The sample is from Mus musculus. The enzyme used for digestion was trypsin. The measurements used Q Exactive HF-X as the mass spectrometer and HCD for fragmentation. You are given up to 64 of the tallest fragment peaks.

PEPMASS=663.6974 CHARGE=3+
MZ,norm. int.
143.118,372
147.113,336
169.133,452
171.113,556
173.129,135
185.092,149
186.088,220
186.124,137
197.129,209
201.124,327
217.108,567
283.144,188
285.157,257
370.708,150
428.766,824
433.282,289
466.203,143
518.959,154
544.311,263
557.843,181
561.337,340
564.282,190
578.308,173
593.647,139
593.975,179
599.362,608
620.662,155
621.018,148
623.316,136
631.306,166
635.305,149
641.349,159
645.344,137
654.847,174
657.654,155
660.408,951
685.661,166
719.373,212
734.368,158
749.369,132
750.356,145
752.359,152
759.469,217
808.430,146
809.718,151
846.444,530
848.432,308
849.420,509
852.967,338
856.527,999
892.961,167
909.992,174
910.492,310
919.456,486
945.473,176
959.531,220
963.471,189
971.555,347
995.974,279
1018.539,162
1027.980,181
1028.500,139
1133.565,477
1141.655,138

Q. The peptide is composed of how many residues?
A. Its length is 19 residues.

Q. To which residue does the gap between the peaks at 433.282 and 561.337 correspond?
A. The gap equals 128.055 and corresponds to glutamine (Q), which has a residue mass of 128.059.

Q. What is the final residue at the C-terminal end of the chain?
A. Lysine, K.

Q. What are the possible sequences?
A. VANPSHLEAVDPVVQGKTK [0.99]

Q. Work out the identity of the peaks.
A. a2+ 143.118, y1+ 147.113, internal-PV-CO 169.133, b2+ 171.113, internal-PS 185.092, internal-AN 186.088, internal-GK 186.124, internal-PV 197.129, b3+ 285.157, y8++ 428.766, y4+ 433.282, y5-NH3+ 544.311, y5+ 561.337, internal-PSHLE 564.282, y6+ 660.408, b7+ 719.373, y7+ 759.469, b8+ 848.432, y16++ 852.967, y8+ 856.527, y17++ 909.992, y17++ M+1 910.492, b9+ 919.456, y9+ 971.555, b10+ 1018.539, b11+ 1133.565, y11+ 1141.655

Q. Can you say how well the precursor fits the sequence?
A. Calculated m/z: 663.6970; error: +0.6 ppm.